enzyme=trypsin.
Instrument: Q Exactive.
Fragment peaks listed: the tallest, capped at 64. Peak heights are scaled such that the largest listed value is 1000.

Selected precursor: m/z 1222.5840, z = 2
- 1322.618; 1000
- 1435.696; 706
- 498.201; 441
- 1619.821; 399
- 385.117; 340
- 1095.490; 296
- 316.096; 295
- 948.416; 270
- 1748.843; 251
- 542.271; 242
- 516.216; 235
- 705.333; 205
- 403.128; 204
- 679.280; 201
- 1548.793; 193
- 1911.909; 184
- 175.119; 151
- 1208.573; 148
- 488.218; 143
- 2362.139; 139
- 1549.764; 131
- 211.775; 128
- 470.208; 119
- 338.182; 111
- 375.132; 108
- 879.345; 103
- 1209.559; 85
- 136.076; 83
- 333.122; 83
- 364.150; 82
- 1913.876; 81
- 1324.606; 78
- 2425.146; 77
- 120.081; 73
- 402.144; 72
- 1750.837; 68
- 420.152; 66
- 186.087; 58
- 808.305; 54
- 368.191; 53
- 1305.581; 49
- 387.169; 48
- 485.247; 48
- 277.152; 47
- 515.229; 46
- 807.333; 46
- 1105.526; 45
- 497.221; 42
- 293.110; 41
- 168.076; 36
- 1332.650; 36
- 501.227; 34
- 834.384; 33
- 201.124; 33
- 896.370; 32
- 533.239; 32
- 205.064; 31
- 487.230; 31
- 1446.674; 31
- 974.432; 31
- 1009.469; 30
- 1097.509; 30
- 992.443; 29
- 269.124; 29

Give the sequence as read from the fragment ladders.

The precursor, m/z 1222.5840 with charge state 2+, has neutral mass 2443.153 Da.

Stepping through the y ions from the C-terminus, beginning from water plus a proton (19.018):
y1 175.119: +156.101 = R
y2 338.182: +163.063 = Y
y3 485.247: +147.065 = F
y4 542.271: +57.024 = G
y5 705.333: +163.062 = Y
y6 834.384: +129.051 = E
y7 948.416: +114.032 = N
y8 1095.490: +147.074 = F
y9 1208.573: +113.083 = L/I
y10 1322.618: +114.045 = N
y11 1435.696: +113.078 = L/I
y12 1548.793: +113.097 = L/I
y13 1619.821: +71.028 = A
y15 1911.909: +292.088 = maybe E + Y; order not shown
From the end of the y ladder to the whole peptide (MH+): 532.25 = a gap that this step does not resolve

From a start of one proton (1.007), the b ions read from the N-terminal end:
b2 186.087: +185.080 = maybe A + N, or G + Q; order not shown
b3 333.122: +147.035 = M(+15.99)
b4 420.152: +87.030 = S
b5 533.239: +113.087 = L/I
b ion 896.370: +363.131 = a gap that this step does not resolve
b ion 1009.469: +113.099 = L/I

From these steps alone: [185.080]M(+15.99)SL[292.088]ALLNLFNEYGFYR. Mass does not tell L from I, so L stands for either.

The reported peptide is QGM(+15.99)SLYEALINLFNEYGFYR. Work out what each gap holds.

The gap of 185.080 is QG, calculated 185.080.
The gap of 292.088 is YE, calculated 292.106.
Its calculated mass is 2443.152 Da, and the precursor gives 2443.153.

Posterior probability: 99%
Assignments: 1322.618 [y10], 1435.696 [y11], 1619.821 [y13], 1095.490 [y8], 316.096 [b3-NH3], 948.416 [y7], 1748.843 [y14], 542.271 [y4], 516.216 [b5-NH3], 705.333 [y5], 403.128 [b4-NH3], 679.280 [b6-NH3], 1548.793 [y12], 1911.909 [y15], 175.119 [y1], 1208.573 [y9], 338.182 [y2], 879.345 [b8-NH3], 136.076 [immonium Y], 333.122 [b3], 364.150 [internal YEA], 120.081 [immonium F], 402.144 [b4-H2O], 420.152 [b4], 186.087 [b2], 808.305 [b7-NH3], 1305.581 [y10-NH3], 485.247 [y3], 277.152 [internal LY], 515.229 [b5-H2O], 807.333 [b7-H2O], 1105.526 [b10-NH3], 293.110 [internal YE], 168.076 [b2-H2O], 1332.650 [b12-NH3], 834.384 [y6], 201.124 [internal SL], 896.370 [b8], 533.239 [b5], 205.064 [internal GM(+15.99)], 1009.469 [b9], 992.443 [b9-NH3], 269.124 [b3-CH4SO]